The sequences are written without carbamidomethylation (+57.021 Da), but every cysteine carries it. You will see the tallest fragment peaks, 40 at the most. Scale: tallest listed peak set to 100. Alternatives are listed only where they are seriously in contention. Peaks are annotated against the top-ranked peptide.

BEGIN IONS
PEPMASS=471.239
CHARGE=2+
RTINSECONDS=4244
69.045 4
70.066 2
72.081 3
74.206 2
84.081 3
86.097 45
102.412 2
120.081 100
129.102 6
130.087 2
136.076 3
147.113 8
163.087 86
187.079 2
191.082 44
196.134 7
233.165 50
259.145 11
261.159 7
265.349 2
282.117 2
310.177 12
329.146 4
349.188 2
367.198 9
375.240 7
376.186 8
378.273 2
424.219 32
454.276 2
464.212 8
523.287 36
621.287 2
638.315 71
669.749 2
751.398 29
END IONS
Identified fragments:
mz,ion
72.08,Imm-V
84.08,Imm-K-NH3
86.10,Imm-L/I
120.08,Imm-F
129.10,y1-H2O
130.09,y1-NH3
136.08,Imm-Y
147.11,y1
163.09,a1
191.08,b1
310.18,y2
329.15,internal DVGG
349.19,y3-H2O
367.20,y3
424.22,y4
523.29,y5
621.29,y6-NH3
638.32,y6
751.40,y7
Ranked matches:
* (carb)-FIDVGGYK - 99%
Mods: carbamylation on the N-terminus; Molecular formula: C44H64N10O13; Calculated monoisotopic mass: 940.4654 Da; Share of listed intensity explained: 81%; Taxon: Homo sapiens

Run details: Organism(s): Homo sapiens. Experimental condition: strain: U2OS; extract: His10-SUMO-2 conjugate purification (denaturing). Digested with trypsin. Fragmentation was carried out by HCD.